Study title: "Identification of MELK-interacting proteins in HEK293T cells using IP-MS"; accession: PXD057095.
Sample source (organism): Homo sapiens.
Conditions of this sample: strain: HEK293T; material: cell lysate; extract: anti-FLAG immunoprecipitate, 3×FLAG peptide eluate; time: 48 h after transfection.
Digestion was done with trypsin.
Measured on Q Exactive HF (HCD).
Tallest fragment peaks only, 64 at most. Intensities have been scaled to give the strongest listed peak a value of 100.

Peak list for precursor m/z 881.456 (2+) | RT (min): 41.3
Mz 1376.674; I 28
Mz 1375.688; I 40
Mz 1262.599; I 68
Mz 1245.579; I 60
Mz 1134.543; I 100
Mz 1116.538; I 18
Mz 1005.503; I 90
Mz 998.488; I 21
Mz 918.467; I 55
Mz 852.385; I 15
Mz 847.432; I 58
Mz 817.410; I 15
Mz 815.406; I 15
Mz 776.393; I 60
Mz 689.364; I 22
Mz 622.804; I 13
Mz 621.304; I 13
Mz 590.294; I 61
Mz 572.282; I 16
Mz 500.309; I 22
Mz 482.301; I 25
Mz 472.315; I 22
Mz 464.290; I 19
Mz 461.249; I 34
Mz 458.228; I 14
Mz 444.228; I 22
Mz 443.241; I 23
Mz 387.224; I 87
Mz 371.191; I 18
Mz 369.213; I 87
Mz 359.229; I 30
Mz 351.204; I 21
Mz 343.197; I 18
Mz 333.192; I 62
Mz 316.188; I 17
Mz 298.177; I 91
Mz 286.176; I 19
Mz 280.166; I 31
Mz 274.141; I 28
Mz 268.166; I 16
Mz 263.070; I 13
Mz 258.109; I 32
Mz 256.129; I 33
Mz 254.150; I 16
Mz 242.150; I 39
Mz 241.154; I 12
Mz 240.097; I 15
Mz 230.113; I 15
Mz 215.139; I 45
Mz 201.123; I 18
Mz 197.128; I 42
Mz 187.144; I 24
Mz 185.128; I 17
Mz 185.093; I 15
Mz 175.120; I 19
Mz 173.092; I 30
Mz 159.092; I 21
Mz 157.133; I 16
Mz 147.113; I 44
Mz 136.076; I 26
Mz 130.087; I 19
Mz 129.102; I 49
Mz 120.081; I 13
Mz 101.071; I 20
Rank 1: LTTALQESAASVEQWK
Certainty: 0.99
Formula: C77H124N20O27
Share of listed intensity explained: 83%
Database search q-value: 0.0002
Source protein: Homer protein homolog 2 (HOMER2, Q9NSB8)
Location: 197-212
Organism: Homo sapiens
Residues whose order the peaks leave open: L1-T2
Peak assignments: 147.113: y1 | 333.192: y2 | 461.249: y3 | 590.294: y4 | 689.364: y5 | 776.393: y6 | 847.432: y7 | 918.467: y8 | 1005.503: y9 | 1134.543: y10 | 1262.599: y11 | 1375.688: y12 | 215.139: b2 | 316.188: b3 | 387.224: b4 | 500.309: b5 | 129.102: y1-H2O | 130.087: y1-NH3 | 443.241: y3-H2O | 444.228: y3-NH3 | 572.282: y4-H2O | 1116.538: y10-H2O | 1245.579: y11-NH3 | 622.804: y11-H2O(2+) | 197.128: b2-H2O | 298.177: b3-H2O | 369.213: b4-H2O | 482.301: b5-H2O | 187.144: a2 | 359.229: a4 | 472.315: a5 | 157.133: internal AL-CO | 173.092: internal TA | 185.128: internal AL | 230.113: internal SAA | 240.097: internal QE-H2O | 242.150: internal LQ | 256.129: internal TTA-H2O | 258.109: internal QE | 268.166: internal TAL-H2O | 274.141: internal TTA | 286.176: internal TAL | 371.191: internal LQE | 101.071: Imm-Q | 159.092: Imm-W